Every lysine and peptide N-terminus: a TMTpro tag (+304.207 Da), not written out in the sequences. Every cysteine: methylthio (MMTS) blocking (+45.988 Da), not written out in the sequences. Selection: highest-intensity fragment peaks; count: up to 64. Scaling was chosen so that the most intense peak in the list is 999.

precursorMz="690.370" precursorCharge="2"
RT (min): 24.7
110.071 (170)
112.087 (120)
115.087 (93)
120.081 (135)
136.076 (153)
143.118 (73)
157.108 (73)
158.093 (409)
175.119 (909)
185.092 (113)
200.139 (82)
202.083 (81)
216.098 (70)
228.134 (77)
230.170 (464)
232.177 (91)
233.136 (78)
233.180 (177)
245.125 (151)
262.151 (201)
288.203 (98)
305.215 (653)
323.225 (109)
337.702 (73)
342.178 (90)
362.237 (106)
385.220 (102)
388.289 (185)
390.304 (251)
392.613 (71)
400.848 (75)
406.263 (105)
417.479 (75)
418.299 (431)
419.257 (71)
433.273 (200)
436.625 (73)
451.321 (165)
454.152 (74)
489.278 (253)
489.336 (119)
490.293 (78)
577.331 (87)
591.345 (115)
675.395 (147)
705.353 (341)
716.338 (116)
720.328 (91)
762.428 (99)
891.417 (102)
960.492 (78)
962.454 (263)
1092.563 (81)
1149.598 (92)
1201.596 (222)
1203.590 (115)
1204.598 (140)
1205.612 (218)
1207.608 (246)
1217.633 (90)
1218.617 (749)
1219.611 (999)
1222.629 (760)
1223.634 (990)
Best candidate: LAGESESNLR
Probability: 0.99
Other candidates: -
Mods: only the fixed ones; Elemental formula: C51[13C]7H99N15[15N]2O21; Protein match: Transitional endoplasmic reticulum ATPase (VCP, P55072); Protein positions: 278-287; Protein's organism: Homo sapiens
Ion assignments: 175.119 = y1; 288.203 = y2; 489.278 = y4; 705.353 = y6; 891.417 = y8; 962.454 = y9; 418.299 = b1; 489.336 = b2; 675.395 = b4; 762.428 = b5; 157.108 = y1-H2O; 158.093 = y1-NH3; 385.220 = y3-NH3; 960.492 = b7-H2O; 390.304 = a1; 112.087 = R-NH3 immonium; 305.215 = tag ion

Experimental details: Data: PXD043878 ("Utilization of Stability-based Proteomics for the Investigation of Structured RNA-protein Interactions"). Species of origin: Homo sapiens. The sample: strain: LNCaP; material: nuclear lysate. Proteins were digested with trypsin. Spectra were acquired by HCD fragmentation; the instrument was Orbitrap Exploris 480.